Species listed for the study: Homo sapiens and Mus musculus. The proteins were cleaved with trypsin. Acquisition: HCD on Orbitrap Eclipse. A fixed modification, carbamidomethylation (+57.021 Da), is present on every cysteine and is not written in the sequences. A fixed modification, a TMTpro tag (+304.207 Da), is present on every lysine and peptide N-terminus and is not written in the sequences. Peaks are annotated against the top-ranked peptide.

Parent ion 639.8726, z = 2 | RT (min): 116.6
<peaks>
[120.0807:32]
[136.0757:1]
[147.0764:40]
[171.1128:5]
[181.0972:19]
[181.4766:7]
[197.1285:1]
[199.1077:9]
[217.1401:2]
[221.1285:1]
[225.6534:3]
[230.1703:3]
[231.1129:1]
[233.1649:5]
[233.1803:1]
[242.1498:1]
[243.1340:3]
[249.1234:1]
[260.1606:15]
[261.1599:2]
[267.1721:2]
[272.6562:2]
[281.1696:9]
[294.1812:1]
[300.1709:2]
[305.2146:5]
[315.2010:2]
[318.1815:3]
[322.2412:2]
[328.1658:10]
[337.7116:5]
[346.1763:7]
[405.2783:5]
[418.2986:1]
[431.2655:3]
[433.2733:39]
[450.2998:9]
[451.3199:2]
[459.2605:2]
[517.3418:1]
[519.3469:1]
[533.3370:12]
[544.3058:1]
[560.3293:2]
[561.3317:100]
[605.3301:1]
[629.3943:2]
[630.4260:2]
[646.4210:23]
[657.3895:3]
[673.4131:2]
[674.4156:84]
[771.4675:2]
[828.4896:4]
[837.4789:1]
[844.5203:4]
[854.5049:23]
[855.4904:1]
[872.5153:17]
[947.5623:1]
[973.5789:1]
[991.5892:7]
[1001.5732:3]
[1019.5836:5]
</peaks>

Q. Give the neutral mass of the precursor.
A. The neutral mass is 1277.731 Da, from (m/z − 1.00728) × 2.

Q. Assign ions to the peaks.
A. 147.0764 (y1) | 260.1606 (y2) | 605.3301 (y5) | 433.2733 (b1) | 561.3317 (b2) | 674.4156 (b3) | 771.4675 (b4) | 872.5153 (b5) | 1019.5836 (b6) | 242.1498 (y2-H2O) | 243.1340 (y2-NH3) | 544.3058 (b2-NH3) | 657.3895 (b3-NH3) | 854.5049 (b5-H2O) | 855.4904 (b5-NH3) | 1001.5732 (b6-H2O) | 405.2783 (a1) | 533.3370 (a2) | 646.4210 (a3) | 844.5203 (a5) | 991.5892 (a6) | 171.1128 (internal PT-CO) | 181.0972 (internal PT-H2O) | 199.1077 (internal PT) | 221.1285 (internal TF-CO) | 231.1129 (internal TF-H2O) | 233.1649 (internal FL-CO) | 249.1234 (internal TF) | 261.1599 (internal FL) | 328.1658 (internal PTF-H2O) | 346.1763 (internal PTF) | 459.2605 (internal LPTF) | 120.0807 (Imm-F) | 305.2146 (cleaved tag)

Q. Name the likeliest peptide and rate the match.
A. QQLPTFLQ (confidence 99%)

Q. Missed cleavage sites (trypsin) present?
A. No site was missed.

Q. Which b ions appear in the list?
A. b1, b2, b3, b4, b5 and b6.

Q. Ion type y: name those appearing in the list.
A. y1, y2 and y5.